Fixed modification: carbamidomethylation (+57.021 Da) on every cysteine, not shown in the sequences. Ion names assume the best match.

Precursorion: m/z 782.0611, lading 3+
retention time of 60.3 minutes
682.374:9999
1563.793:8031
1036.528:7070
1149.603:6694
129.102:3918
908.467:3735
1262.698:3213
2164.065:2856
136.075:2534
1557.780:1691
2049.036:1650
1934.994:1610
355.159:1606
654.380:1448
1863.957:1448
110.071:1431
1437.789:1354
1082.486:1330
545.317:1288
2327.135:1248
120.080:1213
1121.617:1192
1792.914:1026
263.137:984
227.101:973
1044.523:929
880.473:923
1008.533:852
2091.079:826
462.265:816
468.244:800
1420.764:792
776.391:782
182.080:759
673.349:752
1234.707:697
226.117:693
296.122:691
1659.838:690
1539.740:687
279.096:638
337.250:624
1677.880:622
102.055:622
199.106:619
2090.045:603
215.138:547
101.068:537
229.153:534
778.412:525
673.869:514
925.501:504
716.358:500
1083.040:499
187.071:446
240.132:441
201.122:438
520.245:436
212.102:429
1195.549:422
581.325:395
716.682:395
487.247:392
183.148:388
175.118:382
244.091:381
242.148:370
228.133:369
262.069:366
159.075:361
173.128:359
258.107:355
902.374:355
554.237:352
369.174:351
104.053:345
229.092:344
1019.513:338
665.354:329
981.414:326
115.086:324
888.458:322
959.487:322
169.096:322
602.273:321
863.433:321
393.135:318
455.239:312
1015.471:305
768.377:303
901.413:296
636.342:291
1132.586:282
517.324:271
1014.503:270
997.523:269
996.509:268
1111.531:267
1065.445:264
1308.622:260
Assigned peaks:
y1 182.080
y2 296.122
y9 981.414
y10 1082.486
y11 1195.549
y12 1308.622
b4 545.317
b5 682.374
b7 908.467
b8 1036.528
b9 1149.603
b10 1262.698
b12 1420.764
b14 1677.880
b15 1792.914
b16 1863.957
b17 1934.994
b18 2049.036
y2-NH3 279.096
y3-NH3 393.135
y10-NH3 1065.445
b5-NH3 665.354
b8-NH3 1019.513
b9-NH3 1132.586
b11-NH3^2 673.869
b15-NH3^2 888.458
b17-NH3^2 959.487
a4 517.324
a5 654.380
a7 880.473
a8 1008.533
a9 1121.617
prec-NH3^3 776.391
int(TG) 159.075
int(DA) 187.071
int(PE-CO) 199.106
int(IT) 215.138
int(PE) 227.101
int(NN) 229.092
int(QL) 242.148
int(EQ) 258.107
int(PEQ) 355.159
int(PEQL) 468.244
int(PEQLI) 581.325
Imm-E 102.055
Imm-H 110.071
Imm-F 120.080
Imm-Y 136.075
ID: RQLFHPEQLITGKEDAANNY
Assignment confidence: 0.99
Modified residues: none
Chemical formula: C103H158N30O33
Monoisotopic mass: 2343.1608 Da
Share of listed intensity explained: 61%
Backbone bonds with an ion: 14 of 19
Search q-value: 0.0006

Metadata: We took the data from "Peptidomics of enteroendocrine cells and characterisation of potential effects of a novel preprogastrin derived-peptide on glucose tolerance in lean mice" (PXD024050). Sample: Mus musculus. Peptidomics of mouse enteroendocrine cells (FACS-purified NeuroD1/YFP-positive cells), gastrointestinal tissue and primary intestinal culture supernatants to identify novel gut-derived peptides. Designs include regional comparison along the gut, basal versus forskolin/IBMX/glucose-stimulated secretion, and lean versus high fat diet-fed mice. Selected candidate peptides were then tested in vivo for effects on glucose tolerance. FACS-sorted cells or tissue homogenised in 6 M guanidine HCl, 80% acetonitrile precipitation, HLB µElution SPE, reduction and alkylation; nano-flow LC-MS/MS on Q Exactive Plus, data-dependent acquisition, PEAKS identification. Undigested sample; no protease applied.